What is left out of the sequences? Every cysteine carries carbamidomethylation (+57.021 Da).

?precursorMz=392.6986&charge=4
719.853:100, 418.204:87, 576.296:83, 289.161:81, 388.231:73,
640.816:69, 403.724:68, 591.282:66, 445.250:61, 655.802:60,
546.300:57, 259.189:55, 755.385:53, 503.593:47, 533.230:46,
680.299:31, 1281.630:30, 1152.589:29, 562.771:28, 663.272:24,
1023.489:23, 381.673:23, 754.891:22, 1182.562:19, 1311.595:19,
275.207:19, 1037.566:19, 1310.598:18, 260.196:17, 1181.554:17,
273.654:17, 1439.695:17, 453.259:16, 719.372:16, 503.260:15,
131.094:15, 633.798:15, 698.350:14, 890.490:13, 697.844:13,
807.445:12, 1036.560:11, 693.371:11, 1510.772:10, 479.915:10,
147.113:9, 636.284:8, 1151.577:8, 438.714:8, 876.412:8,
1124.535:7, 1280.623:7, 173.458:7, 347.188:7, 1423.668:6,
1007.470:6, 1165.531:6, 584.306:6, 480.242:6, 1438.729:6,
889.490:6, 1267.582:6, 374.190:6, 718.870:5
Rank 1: DREDFVPFTGEKK, probability 99%
Modifications: none; Calculated monoisotopic mass: 1566.7678 Da; Precursor mass error: -1.6 ppm; Share of listed intensity explained: 73%; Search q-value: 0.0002; Taxon: Mus musculus; Order not fixed by the main ion series: V6-P7
Labelled peaks:
z1: 131.094
y1: 147.113
z2: 259.189
z2+H: 260.196
z5^2: 273.654
y2: 275.207
c2: 289.161
z6^2: 347.188
z3: 388.231
c3: 418.204
c7^2: 438.714
z4: 445.250
c4: 533.230
z5: 546.300
c9^2: 562.771
z10^2: 576.296
c10^2: 591.282
z11^2: 640.816
c11^2: 655.802
c5: 680.299
z6: 693.371
z12^2: 718.870
c12^2: 719.853
c7: 876.412
z8: 889.490
c8: 1023.489
z9: 1036.560
z9+H: 1037.566
c9: 1124.535
z10: 1151.577
z10+H: 1152.589
c10: 1181.554
c10 13C: 1182.562
z11: 1280.623
z11+H: 1281.630
c11: 1310.598
c11 13C: 1311.595

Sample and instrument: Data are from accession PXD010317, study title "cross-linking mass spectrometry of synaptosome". organism=Mus musculus. Digestion of the proteins employed trypsin. Fragmentation by ETD; spectra measured on LTQ Orbitrap Elite.